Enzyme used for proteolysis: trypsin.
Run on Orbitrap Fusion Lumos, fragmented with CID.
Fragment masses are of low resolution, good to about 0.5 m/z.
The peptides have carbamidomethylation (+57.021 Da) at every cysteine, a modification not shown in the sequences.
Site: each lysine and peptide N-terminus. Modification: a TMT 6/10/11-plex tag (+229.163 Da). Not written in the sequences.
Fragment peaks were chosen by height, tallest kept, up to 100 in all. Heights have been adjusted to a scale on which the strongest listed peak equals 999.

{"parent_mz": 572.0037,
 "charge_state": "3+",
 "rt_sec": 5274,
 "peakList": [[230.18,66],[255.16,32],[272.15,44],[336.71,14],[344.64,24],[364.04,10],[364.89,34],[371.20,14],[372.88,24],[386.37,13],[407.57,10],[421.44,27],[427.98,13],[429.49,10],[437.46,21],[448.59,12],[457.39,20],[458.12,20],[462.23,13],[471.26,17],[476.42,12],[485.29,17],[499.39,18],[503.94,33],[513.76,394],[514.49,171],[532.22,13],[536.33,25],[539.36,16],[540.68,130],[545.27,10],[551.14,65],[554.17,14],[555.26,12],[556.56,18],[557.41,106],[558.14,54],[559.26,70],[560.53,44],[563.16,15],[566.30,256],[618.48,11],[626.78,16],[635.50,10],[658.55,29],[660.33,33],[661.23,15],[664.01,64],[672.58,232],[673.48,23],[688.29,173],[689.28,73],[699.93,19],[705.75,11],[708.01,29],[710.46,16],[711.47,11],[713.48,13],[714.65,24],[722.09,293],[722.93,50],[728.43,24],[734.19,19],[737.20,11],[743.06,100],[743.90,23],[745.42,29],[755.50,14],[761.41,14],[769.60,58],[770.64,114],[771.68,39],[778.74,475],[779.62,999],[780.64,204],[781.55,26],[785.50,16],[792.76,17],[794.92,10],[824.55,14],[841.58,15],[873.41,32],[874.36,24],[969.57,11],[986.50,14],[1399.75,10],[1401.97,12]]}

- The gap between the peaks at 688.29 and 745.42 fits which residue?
  Spacing 57.13 -> glycine (G), residue mass 57.02.

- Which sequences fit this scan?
  GTGNEGQLKVPR 0.99

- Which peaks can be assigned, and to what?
  y2-NH3 = 255.16; y2 = 272.15; y5++ = 421.44; y7++ = 513.76; b4 = 559.26; prec-H2O+++ = 566.30; a5 = 660.33; b9++ = 672.58; b5 = 688.29; b5 13C = 689.28; y11++ = 714.65; b10++ = 722.09; y4 = 728.43; b6 = 745.42; b11++ = 770.64; b7 = 873.41

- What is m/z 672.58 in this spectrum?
  The ion at m/z 672.58 is b9++, corresponding to the first 9 residues (GTGNEGQLK), charge 2+.

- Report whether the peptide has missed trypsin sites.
  The number of missed sites is 1: after K9.